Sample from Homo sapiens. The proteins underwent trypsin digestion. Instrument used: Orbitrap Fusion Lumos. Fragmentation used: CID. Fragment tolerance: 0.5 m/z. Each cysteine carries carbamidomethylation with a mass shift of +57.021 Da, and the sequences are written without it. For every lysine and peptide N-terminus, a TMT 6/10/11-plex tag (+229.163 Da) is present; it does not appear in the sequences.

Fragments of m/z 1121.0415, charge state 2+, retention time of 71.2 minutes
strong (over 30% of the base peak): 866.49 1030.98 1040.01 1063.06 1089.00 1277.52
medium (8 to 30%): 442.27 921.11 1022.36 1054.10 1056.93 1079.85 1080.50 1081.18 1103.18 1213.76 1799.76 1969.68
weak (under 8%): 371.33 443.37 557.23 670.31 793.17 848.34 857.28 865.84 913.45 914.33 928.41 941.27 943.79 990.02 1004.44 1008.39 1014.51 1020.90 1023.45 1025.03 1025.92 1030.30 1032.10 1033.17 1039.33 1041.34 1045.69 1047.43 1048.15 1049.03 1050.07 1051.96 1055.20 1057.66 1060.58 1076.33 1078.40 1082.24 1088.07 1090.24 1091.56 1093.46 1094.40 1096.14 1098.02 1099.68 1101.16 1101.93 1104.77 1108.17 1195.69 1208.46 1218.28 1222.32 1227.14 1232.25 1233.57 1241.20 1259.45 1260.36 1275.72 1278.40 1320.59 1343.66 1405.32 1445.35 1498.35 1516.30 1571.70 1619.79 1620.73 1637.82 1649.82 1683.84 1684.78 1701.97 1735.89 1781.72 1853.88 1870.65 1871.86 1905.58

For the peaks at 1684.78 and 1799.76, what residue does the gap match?
They sit 114.98 apart, and that matches aspartate (D) (residue mass 115.03).

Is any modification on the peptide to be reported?
Yes, the following: oxidation on M3 and phosphorylation on S11.

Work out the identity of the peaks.
371.33 is y3 +VPR, 442.27 is y4 +A, 557.23 is y5 +D, 670.31 is y6 +L, 866.49 is y8 +PV, 1320.59 is y12, 1649.82 is y15 +SNQ, 1008.39 is b8, 1208.46 is b10 +IS, 1571.70 is b13 +S(+79.97)PV, 1684.78 is b14 +L, 1799.76 is b15 +D, 1022.36 is y10-H3PO4, 1277.52 is b11-H3PO4, 1781.72 is b15-H2O, 1853.88 is b16-NH3, 1871.86 is b17-H3PO4, 443.37 is y4 iso1, 1023.45 is y10-H3PO4 iso1, 1278.40 is b11-H3PO4 iso1

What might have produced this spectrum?
AGM(+15.99)SSNQSISS(+79.97)PVLDAVPR - near certain